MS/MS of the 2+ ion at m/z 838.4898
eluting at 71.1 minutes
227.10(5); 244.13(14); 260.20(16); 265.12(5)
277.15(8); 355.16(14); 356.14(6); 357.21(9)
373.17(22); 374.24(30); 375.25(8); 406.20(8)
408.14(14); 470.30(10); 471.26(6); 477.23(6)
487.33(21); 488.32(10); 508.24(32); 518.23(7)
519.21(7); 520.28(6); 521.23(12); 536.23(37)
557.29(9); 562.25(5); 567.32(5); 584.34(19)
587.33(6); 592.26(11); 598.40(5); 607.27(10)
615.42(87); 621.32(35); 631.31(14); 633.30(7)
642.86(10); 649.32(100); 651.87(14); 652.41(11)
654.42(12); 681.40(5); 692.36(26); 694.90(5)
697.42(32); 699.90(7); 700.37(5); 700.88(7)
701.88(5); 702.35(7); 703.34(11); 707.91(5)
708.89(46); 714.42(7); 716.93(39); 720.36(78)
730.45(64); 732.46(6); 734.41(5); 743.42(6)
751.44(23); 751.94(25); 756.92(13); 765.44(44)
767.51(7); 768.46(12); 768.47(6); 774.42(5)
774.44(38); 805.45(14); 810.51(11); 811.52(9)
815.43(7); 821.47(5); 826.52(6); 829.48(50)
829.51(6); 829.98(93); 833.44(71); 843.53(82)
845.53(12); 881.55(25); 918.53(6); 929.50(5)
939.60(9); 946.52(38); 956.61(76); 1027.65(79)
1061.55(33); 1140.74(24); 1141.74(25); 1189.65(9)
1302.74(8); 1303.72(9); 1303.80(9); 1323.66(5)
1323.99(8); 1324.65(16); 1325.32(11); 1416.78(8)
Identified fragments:
260.20: y2
374.24: y3
487.33: y4
615.42: y5
730.45: y6
843.53: y7
956.61: y8
1027.65: y9
1140.74: y10
1303.80: y11
652.41: y11(2+)
716.93: y12(2+)
774.44: y13(2+)
244.13: b2
373.17: b3
536.23: b4
649.32: b5
720.36: b6
833.44: b7
946.52: b8
1061.55: b9
1189.65: b10
1302.74: b11
651.87: b11(2+)
1416.78: b12
708.89: b12(2+)
765.44: b13(2+)
357.21: y3-17
470.30: y4-17
598.40: y5-17
707.91: y12-18(2+)
227.10: b2-17
355.16: b3-18
356.14: b3-17
518.23: b4-18
519.21: b4-17
631.31: b5-18
702.35: b6-18
815.43: b7-18
929.50: b8-17
642.86: b11-18(2+)
700.37: b12-17(2+)
756.92: b13-17(2+)
508.24: a4
621.32: a5
692.36: a6
805.45: a7
918.53: a8
829.48: precursor-18(2+)
829.98: precursor-17(2+)
277.15: int(YL)
406.20: int(EYL)
408.14: int(DEY)
477.23: int(EYLA)
521.23: int(DEYL)
700.88: b12-17(2+) 13C
1141.74: y10 13C
Possible identities:
1. KDEYLALLDKLNIK (prob. 0.99)
Chemical formula: C77H130N18O23 | Theoretical neutral mass: 1674.9556 Da | Precursor mass error: +5.6 ppm | Share of listed intensity explained: 79% | Bond coverage: 13 of 13 | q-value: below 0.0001 | Measured neutral mass: 1674.965 Da | Order not shown by the fragments: none

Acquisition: In terms of species, the sample is from Adineta vaga. Conditions of this sample: material: whole animal soluble protein extract. enzyme=trypsin. Analysis was carried out on timsTOF Pro.